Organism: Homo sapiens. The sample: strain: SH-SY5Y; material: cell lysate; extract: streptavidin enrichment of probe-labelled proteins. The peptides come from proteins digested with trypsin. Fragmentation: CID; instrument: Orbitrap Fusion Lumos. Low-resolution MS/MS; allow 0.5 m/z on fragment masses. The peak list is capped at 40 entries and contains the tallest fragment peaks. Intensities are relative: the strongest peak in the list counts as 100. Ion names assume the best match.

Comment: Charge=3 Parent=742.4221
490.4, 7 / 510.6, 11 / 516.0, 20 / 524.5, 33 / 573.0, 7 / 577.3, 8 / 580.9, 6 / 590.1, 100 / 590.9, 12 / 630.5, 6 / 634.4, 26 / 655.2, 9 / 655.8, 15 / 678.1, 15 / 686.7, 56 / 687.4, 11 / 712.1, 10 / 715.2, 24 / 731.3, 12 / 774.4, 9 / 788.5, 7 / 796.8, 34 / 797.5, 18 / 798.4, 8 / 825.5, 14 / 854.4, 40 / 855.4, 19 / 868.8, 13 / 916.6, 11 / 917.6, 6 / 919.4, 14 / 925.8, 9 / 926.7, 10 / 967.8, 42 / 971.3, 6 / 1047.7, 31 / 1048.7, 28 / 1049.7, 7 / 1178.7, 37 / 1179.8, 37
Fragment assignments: {"y2 +NK[+229.1629]": 490.4, "y3 +S": 577.3, "y4 +G": 634.4, "y5 +Y": 797.5, "y6 +G": 854.4, "y7 +I": 967.8, "y9 +PN": 1178.7, "y9²⁺": 590.1, "y11²⁺ +LM": 712.1, "b6": 916.6, "b7 +M": 1047.7, "b7²⁺": 524.5, "b8²⁺ +P": 573.0, "b10²⁺ +NI": 686.7, "b11²⁺ +G": 715.2, "b12²⁺ +Y": 796.8, "b14²⁺ +GS": 868.8, "b15²⁺ +N": 925.8, "y9-H2O²⁺": 580.9, "y5 isotope": 798.4, "y6 isotope": 855.4, "b6 isotope": 917.6}
Candidate peptides:
* FK[+229.1629]GQILMPNIGYGSNK[+229.1629], 0.99
PTMs: a TMT 6/10/11-plex tag on K2 and a TMT 6/10/11-plex tag on K16
Theoretical neutral mass: 2224.2444 Da
Error: +0.0 ppm
Intensity explained: 69%
Bond coverage: 11 of 15
Protein: Large ribosomal subunit protein eL32 (RPL32, P62910)
Species: Homo sapiens
Neutral mass: 2224.244 Da